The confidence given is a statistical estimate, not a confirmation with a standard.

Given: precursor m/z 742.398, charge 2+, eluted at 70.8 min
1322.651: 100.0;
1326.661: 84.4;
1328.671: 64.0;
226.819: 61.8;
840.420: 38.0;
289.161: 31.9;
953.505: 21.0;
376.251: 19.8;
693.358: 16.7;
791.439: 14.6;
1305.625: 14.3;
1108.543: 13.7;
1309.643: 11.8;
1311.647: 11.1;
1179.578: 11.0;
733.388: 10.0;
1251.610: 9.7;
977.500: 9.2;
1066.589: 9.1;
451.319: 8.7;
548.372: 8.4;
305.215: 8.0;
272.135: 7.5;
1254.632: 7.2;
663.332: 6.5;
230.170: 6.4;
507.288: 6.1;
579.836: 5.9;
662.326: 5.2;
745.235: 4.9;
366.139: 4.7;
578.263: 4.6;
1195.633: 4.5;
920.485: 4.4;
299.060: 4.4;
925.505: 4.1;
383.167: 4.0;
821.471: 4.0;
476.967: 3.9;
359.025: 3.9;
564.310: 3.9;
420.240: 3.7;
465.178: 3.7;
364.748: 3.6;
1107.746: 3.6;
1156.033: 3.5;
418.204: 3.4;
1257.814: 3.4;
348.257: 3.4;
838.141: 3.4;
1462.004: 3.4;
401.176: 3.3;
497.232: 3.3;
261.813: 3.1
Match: [TMTpro]-AMGEFIIENR (secure)
Mods: a TMTpro tag on the N-terminus
Elemental formula: C59[13C]7H107N15[15N]2O19S
Calculated mass: 1482.7825 Da
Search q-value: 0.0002
From protein: Mpl protein (mpl, Q6MLQ5)
Location: 82-91
Residues whose order the peaks leave open: N9-R10
Explained peaks:
ion	m/z
y2-NH3+	272.14
y2+	289.16
whole tag	305.22
a1+	348.26
b1+	376.25
y3-NH3+	401.18
y3+	418.20
internal MGEF	465.18
b2+	507.29
b3+	564.31
b4+	693.36
prec-H2O++	733.39
y6+	791.44
b5+	840.42
y7+	920.49
a6+	925.51
b6+	953.51
y8+	977.50
b7+	1066.59
y9+	1108.54
b8+	1195.63

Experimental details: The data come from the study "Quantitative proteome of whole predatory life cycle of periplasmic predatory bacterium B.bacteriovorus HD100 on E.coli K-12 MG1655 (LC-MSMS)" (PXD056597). The sample material stems from Bdellovibrio bacteriovorus HD100. Sample conditions: strain: HD100 and K-12 MG1655; material: cell pellet; genotype: wild type; medium: Ca/HEPES buffer. Peptides were produced with trypsin as the protease. Instrument used: Orbitrap Fusion Lumos.